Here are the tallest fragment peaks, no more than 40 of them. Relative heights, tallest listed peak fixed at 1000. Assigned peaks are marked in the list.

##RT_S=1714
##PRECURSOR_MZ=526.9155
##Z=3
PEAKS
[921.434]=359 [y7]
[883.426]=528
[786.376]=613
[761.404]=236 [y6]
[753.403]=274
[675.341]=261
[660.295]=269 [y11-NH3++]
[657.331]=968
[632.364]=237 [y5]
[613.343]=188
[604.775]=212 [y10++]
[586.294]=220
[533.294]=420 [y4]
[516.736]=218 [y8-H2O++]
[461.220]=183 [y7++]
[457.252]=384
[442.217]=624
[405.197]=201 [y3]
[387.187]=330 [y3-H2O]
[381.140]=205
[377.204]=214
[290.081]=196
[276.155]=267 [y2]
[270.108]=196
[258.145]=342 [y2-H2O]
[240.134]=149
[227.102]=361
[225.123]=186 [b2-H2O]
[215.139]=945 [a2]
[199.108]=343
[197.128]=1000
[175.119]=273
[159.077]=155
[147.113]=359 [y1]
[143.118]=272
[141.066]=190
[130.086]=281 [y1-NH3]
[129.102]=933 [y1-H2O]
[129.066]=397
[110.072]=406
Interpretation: EIQGTEC[Carbamidomethyl]EVKEEK (prob. 0.99)
Mods: carbamidomethylation on C7; Elemental formula: C64H107N17O27S; Explained intensity: 42%; Cleavages seen: 8 of 12; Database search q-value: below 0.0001; Source protein: Uncharacterized protein (CT47C1, A0AC11C505); Organism: Ovis aries; Precursor neutral mass: 1577.725 Da

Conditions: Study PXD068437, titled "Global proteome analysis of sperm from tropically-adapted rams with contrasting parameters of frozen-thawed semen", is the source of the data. This one is from Ovis aries. Conditions of this sample: strain: hair sheep. Cleaved with trypsin. Source instrument: Q Exactive Plus.